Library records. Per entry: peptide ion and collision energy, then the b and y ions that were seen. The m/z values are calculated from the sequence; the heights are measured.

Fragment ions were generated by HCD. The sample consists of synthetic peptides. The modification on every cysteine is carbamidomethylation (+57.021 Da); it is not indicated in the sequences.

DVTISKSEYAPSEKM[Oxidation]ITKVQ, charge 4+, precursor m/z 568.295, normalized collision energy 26
147.076 39 y1
215.103 20 b2
316.150 6 b3
374.240 1 y3
392.881 7 y10(3+)
416.560 2 y11(3+)
432.255 2 y7(2+)
475.287 2 y4
496.776 1 y8(2+)
540.292 2 y9(2+)
585.638 3 y15(3+)
588.818 24 y10(2+)
614.649 19 y16(3+)
624.337 6 y11(2+)
652.343 15 y17(3+)
686.026 100 y18(3+)
705.869 4 y12(2+)
708.701 2 b19(3+)
735.407 2 y6
770.390 3 y13(2+)
813.906 7 y14(2+)
860.436 2 b8
921.469 4 y16(2+)

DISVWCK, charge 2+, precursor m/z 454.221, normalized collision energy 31
147.113 39 y1
229.118 30 b2
307.143 85 y2
493.223 88 y3
592.291 21 y4
679.323 100 y5

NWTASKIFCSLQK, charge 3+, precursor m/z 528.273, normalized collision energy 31
147.113 19 y1
275.171 9 y2
301.130 23 b2
388.255 2 y3
391.697 2 y6(2+)
402.177 4 b3
448.239 2 y7(2+)
475.287 10 y4
512.286 12 y8(2+)
555.802 27 y9(2+)
591.321 41 y10(2+)
635.318 20 y5
641.845 100 y11(2+)
654.824 13 b11(2+)
734.884 5 y12(2+)
782.387 44 y6
801.425 1 b7
895.471 31 y7
1023.566 4 y8
1110.598 6 y9
1181.635 1 y10

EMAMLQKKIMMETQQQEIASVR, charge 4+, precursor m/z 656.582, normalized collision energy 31
175.119 21 y1
216.632 1 y4(2+)
261.090 14 b2
273.174 4 y5(2+)
274.187 7 y2
332.127 14 b3
361.219 30 y3
401.725 1 y7(2+)
432.257 100 y4
463.168 7 b4
465.754 2 y8(2+)
537.296 2 b9(2+)
545.341 79 y5
576.252 4 b5
580.307 2 y10(2+)
602.816 3 b10(2+)
644.828 2 y11(2+)
668.336 2 b11(2+)
674.383 70 y6
704.311 3 b6
710.348 3 y12(2+)
732.858 3 b12(2+)
783.382 10 b13(2+)
802.442 35 y7
832.411 4 y14(2+)
896.458 4 y15(2+)
911.440 7 b15(2+)
930.500 9 y8
975.469 3 b16(2+)
1039.991 3 b17(2+)
1073.585 4 b9
1204.625 2 b10

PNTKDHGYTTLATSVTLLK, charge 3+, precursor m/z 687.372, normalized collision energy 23
147.113 14 y1
212.103 5 b2
260.197 4 y2
457.212 26 b8(2+)
474.329 5 y4
507.736 28 b9(2+)
558.259 41 b10(2+)
573.397 5 y5
614.801 100 b11(2+)
650.320 80 b12(2+)
660.429 21 y6
700.844 27 b13(2+)
761.477 54 y7
832.514 78 y8
844.418 5 b16(2+)
900.960 13 b17(2+)
913.416 6 b8
925.007 18 y17(2+)
945.598 22 y9
957.502 17 b18(2+)
982.028 5 y18(2+)
1046.646 19 y10
1147.693 7 y11

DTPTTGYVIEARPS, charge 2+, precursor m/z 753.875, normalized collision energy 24
106.050 1 y1
203.103 8 y2
217.082 3 b2
314.135 1 b3
359.204 4 y3
415.182 3 b4
430.241 6 y4
516.230 1 b5
559.283 10 y5
573.251 2 b6
645.838 100 y12(2+)
652.828 2 b12(2+)
672.367 14 y6
696.362 2 y13(2+)
736.315 5 b7
771.436 12 y7
835.383 4 b8
934.499 5 y8
948.467 2 b9
991.521 14 y9
1077.510 1 b10
1092.568 7 y10
1148.547 1 b11
1193.616 2 y11
1290.669 3 y12
1304.648 3 b12

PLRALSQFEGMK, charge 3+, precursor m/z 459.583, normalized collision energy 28
147.113 27 y1
184.126 2 b3(2+)
211.144 4 b2
219.645 3 b4(2+)
276.187 26 b5(2+)
278.153 7 y2
306.147 10 y5(2+)
319.703 24 b6(2+)
335.175 42 y3
367.245 5 b3
370.176 3 y6(2+)
383.732 26 b7(2+)
413.692 2 y7(2+)
438.282 8 b4
457.266 9 b8(2+)
464.217 40 y4
521.788 6 b9(2+)
550.298 16 b10(2+)
551.366 33 b5
583.803 35 y10(2+)
611.286 93 y5
615.819 1 b11(2+)
638.398 28 b6
640.345 100 y11(2+)
739.344 17 y6
766.457 35 b7
826.376 21 y7
913.525 4 b8
939.460 1 y8
1010.498 1 y9
1042.568 1 b9
1099.589 8 b10

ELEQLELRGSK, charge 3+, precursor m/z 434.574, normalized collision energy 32
147.113 27 y1
224.137 11 y4(2+)
234.145 7 y2
243.134 29 b2
280.679 50 y5(2+)
291.166 17 y3
345.201 59 y6(2+)
401.743 100 y7(2+)
447.267 26 y4
465.772 21 y8(2+)
530.293 32 y9(2+)
560.352 78 y5
586.835 4 y10(2+)
689.394 86 y6
802.478 54 y7
930.537 4 y8